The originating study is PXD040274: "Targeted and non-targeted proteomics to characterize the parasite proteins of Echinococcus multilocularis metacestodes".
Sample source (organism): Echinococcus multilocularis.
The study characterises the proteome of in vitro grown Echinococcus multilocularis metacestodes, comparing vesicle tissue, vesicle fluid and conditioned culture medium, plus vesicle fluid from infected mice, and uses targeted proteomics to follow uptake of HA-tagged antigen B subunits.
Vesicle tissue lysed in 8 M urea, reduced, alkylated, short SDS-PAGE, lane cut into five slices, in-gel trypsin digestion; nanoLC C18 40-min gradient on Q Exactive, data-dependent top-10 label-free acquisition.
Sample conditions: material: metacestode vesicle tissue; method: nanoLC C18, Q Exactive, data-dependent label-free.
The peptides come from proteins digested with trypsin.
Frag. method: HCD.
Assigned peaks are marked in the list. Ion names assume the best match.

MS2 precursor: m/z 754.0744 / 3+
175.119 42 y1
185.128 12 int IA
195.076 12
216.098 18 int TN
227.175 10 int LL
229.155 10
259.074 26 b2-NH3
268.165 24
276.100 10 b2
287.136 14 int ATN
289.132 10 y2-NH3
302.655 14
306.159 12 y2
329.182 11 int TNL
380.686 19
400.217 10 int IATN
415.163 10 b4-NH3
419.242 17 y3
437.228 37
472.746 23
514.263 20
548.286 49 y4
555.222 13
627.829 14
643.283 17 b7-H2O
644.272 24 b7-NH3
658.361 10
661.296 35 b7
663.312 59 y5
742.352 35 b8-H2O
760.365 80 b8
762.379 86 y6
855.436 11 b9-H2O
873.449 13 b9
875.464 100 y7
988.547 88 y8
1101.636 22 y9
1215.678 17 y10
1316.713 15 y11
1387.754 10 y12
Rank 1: QM[Oxidation]VGSAAVIATNLLLVDEIMR
Probability correct: 99%
Mods: oxidation on M2
Molecular formula: C97H170N26O31S2
Calculated monoisotopic mass: 2259.1967 Da
Bond coverage: 15 of 20
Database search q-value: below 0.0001
Protein match: T complex protein 1 subunit zeta (EmuJ_000140900, A0A077RCZ4)
Position in protein: 519-539
Organism: Echinococcus multilocularis
Neutral mass: 2259.201 Da
Residues whose order the peaks leave open: Q1-M2, V3-A7